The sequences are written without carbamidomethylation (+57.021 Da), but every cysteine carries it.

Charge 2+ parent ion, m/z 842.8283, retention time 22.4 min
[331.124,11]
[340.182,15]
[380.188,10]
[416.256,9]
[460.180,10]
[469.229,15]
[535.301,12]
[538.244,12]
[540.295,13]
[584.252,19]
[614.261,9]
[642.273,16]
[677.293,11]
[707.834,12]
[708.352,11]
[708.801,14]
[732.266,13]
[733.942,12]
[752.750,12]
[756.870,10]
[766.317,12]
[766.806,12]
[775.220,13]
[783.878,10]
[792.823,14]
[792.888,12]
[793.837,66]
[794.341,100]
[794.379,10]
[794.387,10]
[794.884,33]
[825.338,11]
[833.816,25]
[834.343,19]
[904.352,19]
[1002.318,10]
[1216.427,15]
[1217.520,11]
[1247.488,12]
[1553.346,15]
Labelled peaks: 1002.318 (y8+); 1216.427 (y10+ +DV); 340.182 (b3+ +PEI); 469.229 (b4+ +E); 584.252 (b5+ +D); 904.352 (y8-H3PO4+); 1247.488 (y11-H3PO4+); 793.837 (precursor-H3PO4++); 833.816 (precursor-H2O++); 794.341 (precursor-H3PO4++ 13C)
Best match: PEIEDVGS[+79.9663]DEEEEK
Estimated probability: 75%
Alternative assignments: another sequence or form (prob. 25%)
Neutral mass: 1683.642 Da

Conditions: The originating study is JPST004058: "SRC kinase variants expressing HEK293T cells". Material from Homo sapiens was analysed. Conditions of this sample: strain: HEK293T; material: cell lysate; extract: TiO2 phosphopeptide enrichment. Proteolysis: trypsin.